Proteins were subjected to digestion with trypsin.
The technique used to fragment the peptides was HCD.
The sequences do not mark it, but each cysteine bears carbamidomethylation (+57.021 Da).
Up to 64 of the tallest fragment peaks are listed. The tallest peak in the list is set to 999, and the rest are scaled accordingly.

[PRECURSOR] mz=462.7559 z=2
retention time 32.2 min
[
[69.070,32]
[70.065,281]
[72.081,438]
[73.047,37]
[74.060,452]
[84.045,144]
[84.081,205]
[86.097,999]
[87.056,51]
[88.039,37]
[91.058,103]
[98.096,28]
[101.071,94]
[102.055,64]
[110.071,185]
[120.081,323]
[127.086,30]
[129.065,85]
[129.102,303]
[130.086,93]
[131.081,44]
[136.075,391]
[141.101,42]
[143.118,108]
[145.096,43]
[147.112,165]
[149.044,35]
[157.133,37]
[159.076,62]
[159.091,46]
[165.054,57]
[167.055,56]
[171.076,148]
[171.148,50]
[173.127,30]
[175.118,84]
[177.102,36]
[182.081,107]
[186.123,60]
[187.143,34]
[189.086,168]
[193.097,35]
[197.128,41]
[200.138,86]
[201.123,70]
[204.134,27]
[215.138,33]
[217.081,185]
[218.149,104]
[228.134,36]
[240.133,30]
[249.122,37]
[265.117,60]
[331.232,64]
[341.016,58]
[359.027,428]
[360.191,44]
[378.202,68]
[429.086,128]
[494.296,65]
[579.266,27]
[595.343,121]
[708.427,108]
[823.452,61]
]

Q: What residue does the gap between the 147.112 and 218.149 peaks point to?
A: The residue mass of alanine (A) is 71.037, which matches the gap of 71.037.

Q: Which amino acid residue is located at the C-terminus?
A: It is lysine (K).

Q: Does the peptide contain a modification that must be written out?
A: The answer is no.

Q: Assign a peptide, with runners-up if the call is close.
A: {"TDITYLAK": "confident"}

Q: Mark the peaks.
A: a1 74.060, imm(K-NH3) 84.081, imm(L/I) 86.097, imm(D) 88.039, y1-H2O 129.102, y1-NH3 130.086, imm(Y) 136.075, y1 147.112, a2 189.086, y2-H2O 200.138, y2-NH3 201.123, b2 217.081, y2 218.149, y3 331.232, int(ITY-H2O) 360.191, int(ITY) 378.202, y4 494.296, y5 595.343, y6 708.427, y7 823.452

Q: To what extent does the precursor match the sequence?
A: Computed m/z 462.7555, giving +0.9 ppm error.

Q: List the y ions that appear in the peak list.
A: y1, y2, y3, y4, y5, y6 and y7.

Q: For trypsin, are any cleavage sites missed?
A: No.

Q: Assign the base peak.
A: The signal at m/z 86.097 is annotated imm(L/I): the immonium ion of leucine or isoleucine.